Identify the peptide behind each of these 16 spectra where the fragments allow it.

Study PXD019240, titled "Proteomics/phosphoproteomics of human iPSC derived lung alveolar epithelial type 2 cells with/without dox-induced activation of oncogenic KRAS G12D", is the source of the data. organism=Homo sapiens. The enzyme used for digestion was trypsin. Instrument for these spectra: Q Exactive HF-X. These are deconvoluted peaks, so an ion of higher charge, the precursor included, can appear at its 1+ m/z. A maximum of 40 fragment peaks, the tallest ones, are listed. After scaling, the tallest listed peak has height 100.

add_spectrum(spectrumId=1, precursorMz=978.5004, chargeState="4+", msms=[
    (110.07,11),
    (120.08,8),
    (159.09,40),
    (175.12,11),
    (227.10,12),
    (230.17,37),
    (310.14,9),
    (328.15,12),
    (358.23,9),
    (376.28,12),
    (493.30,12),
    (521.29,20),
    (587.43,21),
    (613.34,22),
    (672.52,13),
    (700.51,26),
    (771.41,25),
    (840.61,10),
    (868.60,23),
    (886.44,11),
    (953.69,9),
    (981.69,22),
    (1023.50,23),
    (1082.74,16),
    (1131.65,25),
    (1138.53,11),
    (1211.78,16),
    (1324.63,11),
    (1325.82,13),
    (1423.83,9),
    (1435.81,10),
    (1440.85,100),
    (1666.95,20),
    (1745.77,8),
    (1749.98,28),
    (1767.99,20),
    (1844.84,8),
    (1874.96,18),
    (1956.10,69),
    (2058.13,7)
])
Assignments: 175.12 -> y1 +R, 613.34 -> y5, 771.41 -> y7 +SA, 886.44 -> y8 +D, 1023.50 -> y9 +H, 1138.53 -> y10 +D, 1324.63 -> y12 +SV, 1745.77 -> y15 +C(cam)NF, 1844.84 -> y16 +V, 587.43 -> b1 +(tmt)-K(tmt), 700.51 -> b2 +I, 868.60 -> b4 +PA, 981.69 -> b5 +L, 1082.74 -> b6 +T, 1211.78 -> b7 +E, 1325.82 -> b8 +N, 1440.85 -> b9 +D, 1666.95 -> b11 +PE, 1767.99 -> b12 +T, 1423.83 -> b9-17, 1749.98 -> b12-18, 672.52 -> a2, 840.61 -> a4, 953.69 -> a5, 227.10 -> int PE, 310.14 -> int PET-18, 328.15 -> int PET, 110.07 -> immonium H, 120.08 -> immonium F, 159.09 -> immonium W, 230.17 -> tag ion
Ranked matches: {"(tmt)-K(tmt)IPALTENDPETWIVC(cam)NFSVDHDSAPLNNR": "99%"}
Mass error: -0.0 ppm
Matched intensity: 77%
Source protein: Ceramide transfer protein (CERT1, Q9Y5P4)
Location: 514-543
Protein's organism: Homo sapiens

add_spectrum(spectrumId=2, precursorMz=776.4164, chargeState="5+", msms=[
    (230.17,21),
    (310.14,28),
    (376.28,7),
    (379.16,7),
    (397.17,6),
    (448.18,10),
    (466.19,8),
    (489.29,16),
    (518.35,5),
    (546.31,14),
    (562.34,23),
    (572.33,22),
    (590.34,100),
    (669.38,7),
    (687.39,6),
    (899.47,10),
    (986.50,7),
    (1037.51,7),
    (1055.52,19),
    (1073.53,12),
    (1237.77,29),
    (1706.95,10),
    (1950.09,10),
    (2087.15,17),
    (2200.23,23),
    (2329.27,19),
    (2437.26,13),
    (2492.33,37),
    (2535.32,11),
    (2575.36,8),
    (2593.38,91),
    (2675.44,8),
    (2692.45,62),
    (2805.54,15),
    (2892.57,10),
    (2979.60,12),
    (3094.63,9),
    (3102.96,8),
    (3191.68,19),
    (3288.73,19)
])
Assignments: 376.28 -> y1 +K(tmt), 518.35 -> y3 +AA, 1237.77 -> y7, 1706.95 -> y11, 1950.09 -> y13 +SR, 2087.15 -> y14 +H, 2200.23 -> y15 +L, 2329.27 -> y16 +E, 2492.33 -> y17 +Y, 2593.38 -> y18 +T, 2692.45 -> y19 +V, 2805.54 -> y20 +L, 2892.57 -> y21 +S, 2979.60 -> y22 +S, 3094.63 -> y23 +D, 3191.68 -> y24 +P, 3288.73 -> y25 +P, 489.29 -> b3 +(tmt)-TTG, 590.34 -> b4 +T, 687.39 -> b5 +P, 899.47 -> b7 +PD, 986.50 -> b8 +S, 1073.53 -> b9 +S, 2575.36 -> y18-18, 2675.44 -> y19-17, 572.33 -> b4-18, 669.38 -> b5-18, 1055.52 -> b9-18, 562.34 -> a4, 310.14 -> int PPD, 397.17 -> int PPDS, 230.17 -> tag ion
Ranked matches: {"(tmt)-TTGTPPDSSLVTYELHSRPEQDK(tmt)FSQAAK(tmt)": "99%"}
Mass error: -0.3 ppm
Matched intensity: 90%
Source protein: Dynactin subunit 2 (DCTN2, Q13561)
Location: 195-223
Protein's organism: Homo sapiens

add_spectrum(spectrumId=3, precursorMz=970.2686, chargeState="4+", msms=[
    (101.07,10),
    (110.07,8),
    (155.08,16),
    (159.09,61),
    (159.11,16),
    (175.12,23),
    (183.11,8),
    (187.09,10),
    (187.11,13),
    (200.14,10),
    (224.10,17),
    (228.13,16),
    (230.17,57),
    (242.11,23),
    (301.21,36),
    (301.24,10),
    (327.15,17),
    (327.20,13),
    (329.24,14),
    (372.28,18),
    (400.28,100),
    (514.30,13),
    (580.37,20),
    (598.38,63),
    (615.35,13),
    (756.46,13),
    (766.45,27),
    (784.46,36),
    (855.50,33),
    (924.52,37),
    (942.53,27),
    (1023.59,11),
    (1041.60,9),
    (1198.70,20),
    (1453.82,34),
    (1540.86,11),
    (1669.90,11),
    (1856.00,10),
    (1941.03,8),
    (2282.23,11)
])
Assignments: 175.12 -> y1 +R, 514.30 -> y4 +PIE, 615.35 -> y5 +T, 1198.70 -> y8 +PK(tmt)E, 1453.82 -> y11 +PGT, 1540.86 -> y12 +S, 1669.90 -> y13 +E, 1856.00 -> y15 +SV, 301.21 -> b1 +(tmt)-A, 400.28 -> b2 +V, 598.38 -> b4 +PT, 784.46 -> b5 +W, 855.50 -> b6 +A, 942.53 -> b7 +S, 1041.60 -> b8 +V, 580.37 -> b4-18, 766.45 -> b5-18, 924.52 -> b7-18, 1023.59 -> b8-18, 372.28 -> a2, 756.46 -> a5, 155.08 -> int PG, 159.11 -> int SV-28, 187.11 -> int SV, 200.14 -> int VQ-28, 224.10 -> int PGS-18, 228.13 -> int VQ, 242.11 -> int PGS, 327.20 -> int VQV, 101.07 -> immonium Q, 159.09 -> immonium W, 230.17 -> tag ion
Ranked matches: {"(tmt)-AVPTWASVQVVDDPGSLASVESPGTPK(tmt)ETPIER": "90%"}
Mass error: -1.6 ppm
Matched intensity: 90%
Source protein: Mitotic interactor and substrate of PLK1 (MISP, Q8IVT2)
Location: 263-295
Protein's organism: Homo sapiens

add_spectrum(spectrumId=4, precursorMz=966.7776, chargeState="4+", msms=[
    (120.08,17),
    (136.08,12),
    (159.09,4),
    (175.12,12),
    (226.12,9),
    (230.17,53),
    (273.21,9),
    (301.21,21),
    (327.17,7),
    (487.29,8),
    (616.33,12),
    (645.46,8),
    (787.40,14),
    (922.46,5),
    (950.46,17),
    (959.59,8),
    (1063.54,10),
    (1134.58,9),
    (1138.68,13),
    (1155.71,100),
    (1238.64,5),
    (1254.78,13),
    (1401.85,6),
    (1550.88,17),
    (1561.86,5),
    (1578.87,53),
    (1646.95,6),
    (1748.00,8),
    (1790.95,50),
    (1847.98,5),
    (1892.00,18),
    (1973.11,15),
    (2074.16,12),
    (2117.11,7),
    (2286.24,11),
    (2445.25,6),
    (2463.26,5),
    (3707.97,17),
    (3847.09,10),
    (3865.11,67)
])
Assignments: 175.12 -> y1 +R, 645.46 -> y3 +LK(tmt), 959.59 -> y6 +ANE, 1155.71 -> y8 +PV, 1254.78 -> y9 +V, 1401.85 -> y10 +F, 1646.95 -> y13 +SGT, 1748.00 -> y14 +T, 1973.11 -> y16 +PQ, 2074.16 -> y17 +T, 2286.24 -> y19 +PD, 301.21 -> b1 +(tmt)-A, 487.29 -> b2 +W, 616.33 -> b3 +E, 787.40 -> b5 +GN, 950.46 -> b6 +Y, 1063.54 -> b7 +L, 1134.58 -> b8 +A, 1578.87 -> b10 +SK(tmt), 1790.95 -> b12 +PD, 1892.00 -> b13 +T, 2117.11 -> b15 +PQ, 2463.26 -> b19, 1138.68 -> y8-17, 1561.86 -> b10-17, 2445.25 -> b19-18, 273.21 -> a1, 922.46 -> a6, 1550.88 -> a10, 226.12 -> int PQ, 327.17 -> int TPQ, 120.08 -> immonium F, 136.08 -> immonium Y, 159.09 -> immonium W, 230.17 -> tag ion
Ranked matches: {"(tmt)-AWEGNYLASK(tmt)PDTPQTSGTFVPVANELK(tmt)R": "99%"}
Mass error: -0.3 ppm
Matched intensity: 85%
Source protein: Unconventional myosin-Id (MYO1D, O94832)
Location: 822-850
Protein's organism: Homo sapiens

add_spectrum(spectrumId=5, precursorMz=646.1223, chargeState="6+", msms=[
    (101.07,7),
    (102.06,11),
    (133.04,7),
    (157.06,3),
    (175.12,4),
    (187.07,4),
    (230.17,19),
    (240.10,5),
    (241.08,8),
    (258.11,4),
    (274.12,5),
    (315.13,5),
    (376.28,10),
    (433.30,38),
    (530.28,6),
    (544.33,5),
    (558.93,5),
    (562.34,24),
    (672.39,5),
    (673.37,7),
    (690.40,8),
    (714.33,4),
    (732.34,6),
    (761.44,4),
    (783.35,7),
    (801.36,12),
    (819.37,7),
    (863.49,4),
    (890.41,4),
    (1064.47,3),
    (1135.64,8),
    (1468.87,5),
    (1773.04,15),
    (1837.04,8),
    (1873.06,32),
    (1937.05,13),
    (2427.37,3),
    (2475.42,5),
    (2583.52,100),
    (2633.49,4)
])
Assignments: 376.28 -> y1 +K(tmt), 433.30 -> y2 +G, 562.34 -> y3 +E, 690.40 -> y4 +Q, 761.44 -> y5 +A, 530.28 -> b4, 732.34 -> b6 +DS, 819.37 -> b7 +S, 890.41 -> b8 +A, 1064.47 -> b10 +SS, 544.33 -> y3-18, 672.39 -> y4-18, 673.37 -> y4-17, 714.33 -> b6-18, 801.36 -> b7-18, 315.13 -> int EQG, 101.07 -> immonium Q, 102.06 -> immonium E, 133.04 -> immonium C(cam), 230.17 -> tag ion
Ranked matches: {"(tmt)-EGGGDSSASSPTEEEQEQGEIGAC(cam)SDEGTAQEGK(tmt)": "90%"}
Mass error: +1.0 ppm
Matched intensity: 44%
Source protein: MARCKS-related protein (MARCKSL1, P49006)
Location: 111-144
Protein's organism: Homo sapiens

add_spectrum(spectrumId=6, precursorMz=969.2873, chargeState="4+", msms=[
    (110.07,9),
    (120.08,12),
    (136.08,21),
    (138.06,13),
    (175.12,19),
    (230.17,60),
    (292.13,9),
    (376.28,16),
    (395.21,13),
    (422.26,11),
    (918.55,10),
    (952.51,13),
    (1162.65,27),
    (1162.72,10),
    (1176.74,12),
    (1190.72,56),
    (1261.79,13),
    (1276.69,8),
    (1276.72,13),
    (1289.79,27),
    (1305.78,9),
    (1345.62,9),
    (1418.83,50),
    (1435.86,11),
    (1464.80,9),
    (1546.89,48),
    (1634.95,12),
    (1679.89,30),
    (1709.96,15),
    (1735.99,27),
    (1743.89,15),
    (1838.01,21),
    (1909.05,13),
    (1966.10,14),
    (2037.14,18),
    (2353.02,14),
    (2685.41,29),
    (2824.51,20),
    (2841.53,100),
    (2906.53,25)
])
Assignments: 376.28 -> y1 +K(tmt), 1176.74 -> y6, 1305.78 -> y7 +E, 1634.95 -> y10 +SLE, 1735.99 -> y11 +T, 1966.10 -> y13 +MV, 2037.14 -> y14 +A, 1190.72 -> b7, 1289.79 -> b8 +V, 1418.83 -> b9 +E, 1546.89 -> b10 +Q, 1709.96 -> b11 +Y, 1838.01 -> b12 +Q, 1909.05 -> b13 +A, 1162.72 -> a7, 1261.79 -> a8, 292.13 -> int QY, 136.08 -> immonium Y, 230.17 -> tag ion
Ranked matches: {"(tmt)-LK(tmt)TSTSNVEQYQAMVTSLEESLNK(tmt)EK(tmt)": "90%"}
Mass error: -0.4 ppm
Matched intensity: 52%
Source protein: Nucleoprotein TPR (TPR, P12270)
Location: 955-980
Protein's organism: Homo sapiens

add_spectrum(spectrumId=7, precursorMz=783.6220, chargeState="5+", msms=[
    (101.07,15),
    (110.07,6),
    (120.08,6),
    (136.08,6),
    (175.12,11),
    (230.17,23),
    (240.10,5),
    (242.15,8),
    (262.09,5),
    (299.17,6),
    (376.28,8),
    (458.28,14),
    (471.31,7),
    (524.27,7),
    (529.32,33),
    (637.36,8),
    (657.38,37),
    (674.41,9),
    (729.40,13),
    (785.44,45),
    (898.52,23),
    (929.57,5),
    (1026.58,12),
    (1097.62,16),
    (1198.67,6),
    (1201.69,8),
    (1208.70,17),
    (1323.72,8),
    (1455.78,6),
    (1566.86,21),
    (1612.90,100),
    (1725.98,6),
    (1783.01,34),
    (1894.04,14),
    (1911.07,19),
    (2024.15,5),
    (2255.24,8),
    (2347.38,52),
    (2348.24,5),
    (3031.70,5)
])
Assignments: 175.12 -> y1 +R, 729.40 -> y6, 1201.69 -> y8 +K(tmt)D, 1612.90 -> y12, 1725.98 -> y13 +L, 1783.01 -> y14 +G, 1911.07 -> y15 +Q, 2024.15 -> y16 +I, 2255.24 -> y19 +GSS, 458.28 -> b2 +(tmt)-DI, 529.32 -> b3 +A, 657.38 -> b4 +Q, 785.44 -> b5 +Q, 898.52 -> b6 +L, 1026.58 -> b7 +Q, 1097.62 -> b8 +A, 1198.67 -> b9 +T, 1894.04 -> y15-17, 242.15 -> int QL, 262.09 -> int TC(cam), 299.17 -> int IQG, 101.07 -> immonium Q, 230.17 -> tag ion
Ranked matches: {"(tmt)-DIAQQLQATC(cam)TSLGSSIQGLPTNVK(tmt)DQVQQAR": "99%"}
Mass error: +0.1 ppm
Matched intensity: 72%
Source protein: Perilipin-3 (PLIN3, O60664)
Location: 332-363
Protein's organism: Homo sapiens

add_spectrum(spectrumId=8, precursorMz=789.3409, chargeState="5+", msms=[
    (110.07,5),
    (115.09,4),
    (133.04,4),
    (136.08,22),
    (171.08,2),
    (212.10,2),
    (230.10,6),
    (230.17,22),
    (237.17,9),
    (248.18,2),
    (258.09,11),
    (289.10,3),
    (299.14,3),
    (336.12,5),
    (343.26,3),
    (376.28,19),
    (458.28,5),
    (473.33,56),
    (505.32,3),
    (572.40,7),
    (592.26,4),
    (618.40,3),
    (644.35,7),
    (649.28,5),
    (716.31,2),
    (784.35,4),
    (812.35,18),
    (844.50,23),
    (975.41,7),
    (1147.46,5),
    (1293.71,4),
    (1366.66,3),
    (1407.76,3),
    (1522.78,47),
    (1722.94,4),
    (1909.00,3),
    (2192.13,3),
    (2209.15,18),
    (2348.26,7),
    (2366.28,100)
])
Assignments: 376.28 -> y1 +K(tmt), 473.33 -> y2 +P, 237.17 -> y2^2+, 572.40 -> y3 +V, 644.35 -> y11^2+, 592.26 -> b3 +(tmt)-C(cam)SD, 649.28 -> b4 +G, 812.35 -> b5 +Y, 975.41 -> b6 +Y, 1147.46 -> b8 +GD, 784.35 -> a5, 212.10 -> int PGG, 299.14 -> int PGGS, 336.12 -> int DGY, 133.04 -> immonium C(cam), 136.08 -> immonium Y, 230.17 -> tag ion
Ranked matches: {"(tmt)-C(cam)SDGYYGDSTAGTSSDC(cam)QPC(cam)PC(cam)PGGSSC(cam)AVVPK(tmt)": "90%"}
Mass error: +0.1 ppm
Matched intensity: 43%
Source protein: Laminin subunit gamma-1 (LAMC1, P11047)
Location: 754-786
Protein's organism: Homo sapiens

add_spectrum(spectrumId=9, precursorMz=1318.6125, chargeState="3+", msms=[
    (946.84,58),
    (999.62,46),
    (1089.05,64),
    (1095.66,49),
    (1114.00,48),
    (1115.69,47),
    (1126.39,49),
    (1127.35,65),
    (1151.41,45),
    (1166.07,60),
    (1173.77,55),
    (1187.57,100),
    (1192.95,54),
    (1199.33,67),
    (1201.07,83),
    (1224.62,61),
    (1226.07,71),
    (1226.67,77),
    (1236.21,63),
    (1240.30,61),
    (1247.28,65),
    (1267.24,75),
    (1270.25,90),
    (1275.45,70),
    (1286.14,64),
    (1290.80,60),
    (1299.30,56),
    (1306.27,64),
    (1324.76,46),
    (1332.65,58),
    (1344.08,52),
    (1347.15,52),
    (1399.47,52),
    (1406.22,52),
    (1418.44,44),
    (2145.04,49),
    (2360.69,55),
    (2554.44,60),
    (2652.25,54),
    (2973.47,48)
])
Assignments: nothing assigned
Ranked matches: no reliable match

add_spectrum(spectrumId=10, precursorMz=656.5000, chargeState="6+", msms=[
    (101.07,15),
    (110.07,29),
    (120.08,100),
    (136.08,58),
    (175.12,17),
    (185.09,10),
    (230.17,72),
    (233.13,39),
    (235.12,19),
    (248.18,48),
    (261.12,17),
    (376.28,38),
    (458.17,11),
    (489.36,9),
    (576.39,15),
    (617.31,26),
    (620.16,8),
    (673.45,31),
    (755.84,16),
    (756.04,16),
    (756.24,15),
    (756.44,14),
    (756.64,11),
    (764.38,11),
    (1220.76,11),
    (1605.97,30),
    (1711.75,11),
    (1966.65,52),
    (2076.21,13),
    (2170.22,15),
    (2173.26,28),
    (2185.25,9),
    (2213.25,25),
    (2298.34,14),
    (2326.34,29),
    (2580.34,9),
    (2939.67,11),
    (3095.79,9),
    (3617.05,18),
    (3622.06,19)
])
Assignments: nothing assigned
Ranked matches: none found

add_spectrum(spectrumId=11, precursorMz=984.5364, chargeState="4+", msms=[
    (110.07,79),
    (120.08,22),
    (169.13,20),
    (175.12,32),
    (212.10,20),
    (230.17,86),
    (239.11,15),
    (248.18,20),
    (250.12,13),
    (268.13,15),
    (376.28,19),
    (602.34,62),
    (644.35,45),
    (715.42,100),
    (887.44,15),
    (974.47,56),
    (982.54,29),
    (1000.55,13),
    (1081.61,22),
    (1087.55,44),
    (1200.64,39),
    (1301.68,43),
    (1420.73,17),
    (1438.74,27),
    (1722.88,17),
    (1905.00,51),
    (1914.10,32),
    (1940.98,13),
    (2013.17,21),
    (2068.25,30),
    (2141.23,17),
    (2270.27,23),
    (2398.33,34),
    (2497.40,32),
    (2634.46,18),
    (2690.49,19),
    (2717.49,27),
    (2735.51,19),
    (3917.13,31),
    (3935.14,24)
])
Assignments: 175.12 -> y1 +R, 644.35 -> y6, 887.44 -> y8 +QD, 974.47 -> y9 +S, 1087.55 -> y10 +L, 1200.64 -> y11 +L, 1301.68 -> y12 +T, 1438.74 -> y13 +H, 602.34 -> b4, 715.42 -> b5 +L, 1000.55 -> b8 +PST, 1914.10 -> b14, 2013.17 -> b15 +V, 2141.23 -> b16 +Q, 2270.27 -> b17 +E, 2398.33 -> b18 +Q, 2497.40 -> b19 +V, 2634.46 -> b20 +H, 2735.51 -> b21 +T, 1420.73 -> y13-18, 982.54 -> b8-18, 1081.61 -> b9-18, 2717.49 -> b21-18, 3935.14 -> precursor, 239.11 -> int HT, 110.07 -> immonium H, 230.17 -> tag ion
Ranked matches: {"(tmt)-SVGELPSTVESLQK(tmt)VQEQVHTLLSQDQAQAAR": "99%"}
Mass error: -0.0 ppm
Matched intensity: 77%
Source protein: Cytoskeleton-associated protein 4 (CKAP4, Q07065)
Location: 492-523
Protein's organism: Homo sapiens

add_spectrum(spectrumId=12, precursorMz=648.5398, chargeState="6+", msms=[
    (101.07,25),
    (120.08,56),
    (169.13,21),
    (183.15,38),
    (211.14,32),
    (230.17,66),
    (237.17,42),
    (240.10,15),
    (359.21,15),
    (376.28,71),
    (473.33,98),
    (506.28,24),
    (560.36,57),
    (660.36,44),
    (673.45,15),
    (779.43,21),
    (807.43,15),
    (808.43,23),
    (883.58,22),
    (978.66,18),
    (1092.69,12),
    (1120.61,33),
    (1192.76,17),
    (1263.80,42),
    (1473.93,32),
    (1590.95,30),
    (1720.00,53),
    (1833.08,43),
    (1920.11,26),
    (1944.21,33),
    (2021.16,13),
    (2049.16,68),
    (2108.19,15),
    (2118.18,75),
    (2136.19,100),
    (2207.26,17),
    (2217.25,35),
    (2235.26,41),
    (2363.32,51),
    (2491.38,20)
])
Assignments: 376.28 -> y1 +K(tmt), 473.33 -> y2 +P, 237.17 -> y2^2+, 560.36 -> y3 +S, 673.45 -> y4 +I, 883.58 -> y6 +PL, 1120.61 -> b6, 1590.95 -> b8 +LK(tmt), 1720.00 -> b9 +E, 1833.08 -> b10 +L, 1920.11 -> b11 +S, 2049.16 -> b12 +E, 2136.19 -> b13 +S, 2235.26 -> b14 +V, 2363.32 -> b15 +Q, 2491.38 -> b16 +Q, 2118.18 -> b13-18, 2217.25 -> b14-18, 2021.16 -> a12, 2108.19 -> a13, 2207.26 -> a14, 183.15 -> int PL-28, 211.14 -> int PL, 101.07 -> immonium Q, 230.17 -> tag ion
Ranked matches: {"(tmt)-SK(tmt)AEMDLK(tmt)ELSESVQQQSTPVPLISPK(tmt)": "99%"}
Mass error: +0.2 ppm
Matched intensity: 74%
Source protein: MYND-type zinc finger-containing chromatin reader ZMYND8 (ZMYND8, Q9ULU4)
Location: 523-549
Protein's organism: Homo sapiens

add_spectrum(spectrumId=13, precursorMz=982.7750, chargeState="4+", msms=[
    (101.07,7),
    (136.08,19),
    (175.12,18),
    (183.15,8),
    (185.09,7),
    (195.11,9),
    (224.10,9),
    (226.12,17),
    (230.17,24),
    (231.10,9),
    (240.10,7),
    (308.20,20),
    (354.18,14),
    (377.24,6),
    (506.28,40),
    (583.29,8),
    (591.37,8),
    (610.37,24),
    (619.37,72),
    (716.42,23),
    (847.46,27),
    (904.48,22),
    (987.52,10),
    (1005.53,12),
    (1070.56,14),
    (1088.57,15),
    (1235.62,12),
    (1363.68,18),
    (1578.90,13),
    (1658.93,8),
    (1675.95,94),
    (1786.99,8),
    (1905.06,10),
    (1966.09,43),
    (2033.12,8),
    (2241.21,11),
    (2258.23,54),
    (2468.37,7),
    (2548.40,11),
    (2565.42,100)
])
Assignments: 175.12 -> y1 +R, 610.37 -> y5, 1578.90 -> y12, 1675.95 -> y13 +P, 1905.06 -> y15 +TQ, 2033.12 -> y16 +Q, 2258.23 -> y18 +PQ, 2468.37 -> y20 +PL, 2565.42 -> y21 +P, 377.24 -> b1 +(tmt)-F, 506.28 -> b2 +E, 619.37 -> b3 +L, 716.42 -> b4 +P, 847.46 -> b5 +M, 904.48 -> b6 +G, 1005.53 -> b7 +T, 1235.62 -> b9 +TE, 1363.68 -> b10 +Q, 1658.93 -> y13-17, 1786.99 -> y14-17, 2241.21 -> y18-17, 2548.40 -> y21-17, 987.52 -> b7-18, 1088.57 -> b8-18, 591.37 -> a3, 195.11 -> int PP, 226.12 -> int QP, 231.10 -> int TE, 308.20 -> int PPL, 354.18 -> int PQQ, 583.29 -> int PQQTQ, 101.07 -> immonium Q, 230.17 -> tag ion
Ranked matches: {"(tmt)-FELPMGTTEQPPLPQQTQPPAK(tmt)QSNNPPLQR": "99%"}
Mass error: -0.2 ppm
Matched intensity: 87%
Source protein: Cleavage and polyadenylation specificity factor subunit 4 (CPSF4, O95639)
Location: 169-199
Protein's organism: Homo sapiens

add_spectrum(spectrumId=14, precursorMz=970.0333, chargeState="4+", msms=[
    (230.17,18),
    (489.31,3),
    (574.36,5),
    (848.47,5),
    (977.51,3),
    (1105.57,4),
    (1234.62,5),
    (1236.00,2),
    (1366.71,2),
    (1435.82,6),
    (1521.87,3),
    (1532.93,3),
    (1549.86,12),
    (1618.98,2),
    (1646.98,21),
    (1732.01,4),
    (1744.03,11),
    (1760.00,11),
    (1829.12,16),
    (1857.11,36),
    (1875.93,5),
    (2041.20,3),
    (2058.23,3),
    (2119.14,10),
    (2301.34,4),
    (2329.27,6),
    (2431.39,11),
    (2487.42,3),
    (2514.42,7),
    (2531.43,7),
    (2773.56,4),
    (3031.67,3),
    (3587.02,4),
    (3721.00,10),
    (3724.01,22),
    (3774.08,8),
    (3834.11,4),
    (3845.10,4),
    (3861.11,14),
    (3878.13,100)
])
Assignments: nothing assigned
Ranked matches: unassigned

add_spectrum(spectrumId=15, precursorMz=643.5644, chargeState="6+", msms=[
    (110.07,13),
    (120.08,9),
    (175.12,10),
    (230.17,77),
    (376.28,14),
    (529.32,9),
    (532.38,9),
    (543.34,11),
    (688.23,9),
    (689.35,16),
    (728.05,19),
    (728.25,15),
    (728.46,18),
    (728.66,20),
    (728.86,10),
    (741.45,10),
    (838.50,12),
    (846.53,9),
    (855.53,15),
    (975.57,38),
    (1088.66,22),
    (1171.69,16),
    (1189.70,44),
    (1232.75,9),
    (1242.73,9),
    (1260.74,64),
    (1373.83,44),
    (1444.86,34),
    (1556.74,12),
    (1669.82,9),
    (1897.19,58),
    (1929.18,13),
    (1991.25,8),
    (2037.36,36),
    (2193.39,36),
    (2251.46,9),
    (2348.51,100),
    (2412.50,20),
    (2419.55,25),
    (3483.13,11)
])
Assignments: nothing assigned
Ranked matches: not identified

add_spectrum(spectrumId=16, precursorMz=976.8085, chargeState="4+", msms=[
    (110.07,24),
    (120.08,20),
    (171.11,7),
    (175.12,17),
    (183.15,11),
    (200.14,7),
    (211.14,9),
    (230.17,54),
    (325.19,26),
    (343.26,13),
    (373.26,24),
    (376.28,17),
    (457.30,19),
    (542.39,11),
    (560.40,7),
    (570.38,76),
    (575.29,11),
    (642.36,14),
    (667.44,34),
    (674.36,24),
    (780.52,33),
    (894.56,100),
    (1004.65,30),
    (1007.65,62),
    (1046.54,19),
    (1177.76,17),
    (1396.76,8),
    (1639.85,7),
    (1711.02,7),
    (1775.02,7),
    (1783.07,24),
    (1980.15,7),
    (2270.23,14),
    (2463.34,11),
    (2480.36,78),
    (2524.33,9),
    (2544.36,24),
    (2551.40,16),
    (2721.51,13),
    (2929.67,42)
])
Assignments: 175.12 -> y1 +R, 373.26 -> y3 +VV, 642.36 -> y6 +PGD, 1783.07 -> y13, 343.26 -> b1 +(tmt)-L, 457.30 -> b2 +N, 570.38 -> b3 +L, 667.44 -> b4 +P, 780.52 -> b5 +I, 894.56 -> b6 +N, 1007.65 -> b7 +I, 1177.76 -> b9 +IG, 1980.15 -> y15-64, 542.39 -> a3, 171.11 -> int IG, 183.15 -> int LP-28, 211.14 -> int LP, 325.19 -> int NLP, 230.17 -> tag ion
Ranked matches: {"(tmt)-LNLPINIIGLAPLC(cam)ENM(ox)PSGK(tmt)ANK(tmt)PGDVVR": "90%"}
Mass error: +0.1 ppm
Matched intensity: 58%
Source protein: Cytosol aminopeptidase (LAP3, P28838)
Location: 322-351
Protein's organism: Homo sapiens